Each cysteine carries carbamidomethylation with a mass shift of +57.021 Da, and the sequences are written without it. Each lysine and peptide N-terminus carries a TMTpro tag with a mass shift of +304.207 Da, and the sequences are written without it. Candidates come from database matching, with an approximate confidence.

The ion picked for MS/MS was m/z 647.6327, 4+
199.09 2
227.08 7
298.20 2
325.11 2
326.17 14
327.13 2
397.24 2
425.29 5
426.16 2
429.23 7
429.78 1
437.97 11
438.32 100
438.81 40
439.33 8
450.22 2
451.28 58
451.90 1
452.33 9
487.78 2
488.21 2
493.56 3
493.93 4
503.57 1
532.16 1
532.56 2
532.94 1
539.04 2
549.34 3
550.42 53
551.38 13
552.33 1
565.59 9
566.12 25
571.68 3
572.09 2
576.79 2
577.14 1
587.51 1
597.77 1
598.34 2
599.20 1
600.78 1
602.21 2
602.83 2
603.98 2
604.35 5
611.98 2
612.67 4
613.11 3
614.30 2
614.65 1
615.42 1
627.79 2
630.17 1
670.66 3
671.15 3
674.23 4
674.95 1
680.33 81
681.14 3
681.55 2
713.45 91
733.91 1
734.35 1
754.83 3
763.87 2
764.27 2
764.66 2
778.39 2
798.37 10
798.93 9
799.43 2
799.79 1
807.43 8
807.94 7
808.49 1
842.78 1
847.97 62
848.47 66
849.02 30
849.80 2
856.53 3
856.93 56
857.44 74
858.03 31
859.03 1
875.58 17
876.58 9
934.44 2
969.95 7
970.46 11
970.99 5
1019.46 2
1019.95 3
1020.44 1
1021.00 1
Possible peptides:
1. GTVIHNLITSWSVPEVVK	99%
Elemental formula: C107[13C]14H197N25[15N]4O32 | Monoisotopic mass: 2586.5031 Da | Error: -0.5 ppm | Share of listed intensity explained: 40% | Bond coverage: 8 of 17 | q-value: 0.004 | Neutral mass: 2586.502 Da | Order not fixed by the main ion series: G1-S10
Ion assignments: 438.32 y5++; 451.28 y1+; 550.42 y2+; 551.38 y2+ isotope; 671.15 b10++; 763.87 b11++; 778.39 y4+; 798.37 b12-H2O++; 807.43 b12++; 847.97 b13-H2O++; 857.44 b13++; 875.58 y5+; 876.58 y5+ isotope; 970.46 b15++

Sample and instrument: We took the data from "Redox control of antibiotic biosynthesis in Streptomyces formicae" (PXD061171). Species: Streptomyces formicae. Recorded for this sample: material: whole-cell biomass; medium: SFM agar; time: 5 days growth. The proteins underwent trypsin digestion. Mass spectrometer: Orbitrap Eclipse. Fragmentation method: CID. MS2 resolution: low (0.5 m/z tolerance).